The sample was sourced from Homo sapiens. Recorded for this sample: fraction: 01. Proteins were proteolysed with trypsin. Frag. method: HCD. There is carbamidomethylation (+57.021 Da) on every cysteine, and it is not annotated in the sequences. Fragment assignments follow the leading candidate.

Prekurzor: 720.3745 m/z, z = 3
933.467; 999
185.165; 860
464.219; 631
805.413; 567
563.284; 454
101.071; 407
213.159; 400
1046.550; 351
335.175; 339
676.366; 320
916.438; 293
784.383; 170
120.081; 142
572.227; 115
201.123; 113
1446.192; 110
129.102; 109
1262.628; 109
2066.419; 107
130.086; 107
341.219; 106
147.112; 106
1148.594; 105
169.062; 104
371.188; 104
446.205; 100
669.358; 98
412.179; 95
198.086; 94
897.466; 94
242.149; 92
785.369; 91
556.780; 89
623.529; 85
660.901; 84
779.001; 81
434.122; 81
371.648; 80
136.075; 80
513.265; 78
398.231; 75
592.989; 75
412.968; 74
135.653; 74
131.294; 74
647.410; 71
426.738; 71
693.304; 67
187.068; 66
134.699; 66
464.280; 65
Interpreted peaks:
- 147.112: y1 +K
- 335.175: y3 +GM
- 464.219: y4 +E
- 563.284: y5 +V
- 676.366: y6 +I
- 805.413: y7 +E
- 933.467: y8 +Q
- 1046.550: y9 +L
- 213.159: b2 +VI
- 341.219: b3 +Q
- 513.265: b5 +GD
- 669.358: b7 +GV
- 784.383: b8 +D
- 897.466: b9 +I
- 129.102: y1-H2O
- 130.086: y1-NH3
- 446.205: y4-H2O
- 916.438: y8-NH3
- 185.165: a2
- 242.149: internal IQ
- 101.071: Q immonium
Suggested sequence: VIQGDGVDINTLQEIVEGMK picked at isotope +1
ID confidence: 90%
Mods: none
Bond coverage: 14 of 19
Observed mass: 2158.102 Da (M+1 peak)